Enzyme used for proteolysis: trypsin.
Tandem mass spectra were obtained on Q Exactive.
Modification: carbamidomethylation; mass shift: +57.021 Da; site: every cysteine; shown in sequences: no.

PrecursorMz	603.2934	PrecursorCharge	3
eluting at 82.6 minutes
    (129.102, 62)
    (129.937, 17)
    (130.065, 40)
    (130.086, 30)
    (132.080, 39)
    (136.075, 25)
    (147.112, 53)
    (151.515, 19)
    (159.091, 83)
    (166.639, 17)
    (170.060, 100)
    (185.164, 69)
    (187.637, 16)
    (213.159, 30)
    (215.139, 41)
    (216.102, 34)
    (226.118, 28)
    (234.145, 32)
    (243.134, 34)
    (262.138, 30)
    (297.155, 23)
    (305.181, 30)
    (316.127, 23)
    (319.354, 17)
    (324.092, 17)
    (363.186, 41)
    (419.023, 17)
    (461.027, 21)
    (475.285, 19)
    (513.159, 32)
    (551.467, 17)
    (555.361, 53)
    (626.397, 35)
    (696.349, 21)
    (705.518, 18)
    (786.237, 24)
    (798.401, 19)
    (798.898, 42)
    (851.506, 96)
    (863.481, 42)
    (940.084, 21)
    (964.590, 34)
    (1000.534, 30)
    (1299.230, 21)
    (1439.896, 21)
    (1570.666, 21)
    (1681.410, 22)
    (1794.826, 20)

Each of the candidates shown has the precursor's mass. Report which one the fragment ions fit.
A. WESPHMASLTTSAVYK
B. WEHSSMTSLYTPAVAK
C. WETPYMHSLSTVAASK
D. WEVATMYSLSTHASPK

Answer: C (WETPYMHSLSTVAASK). b and y ions matched to peaks: 2 for A, 2 for B, 8 for C and 2 for D.

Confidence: 99%
Peaks accounted for: 147.112 y1, 234.145 y2, 305.181 y3, 475.285 y5, 863.481 y9, 1000.534 y10, 696.349 y13++, 316.127 b2, 129.102 y1-H2O, 130.086 y1-NH3, 136.075 Y immonium, 159.091 W immonium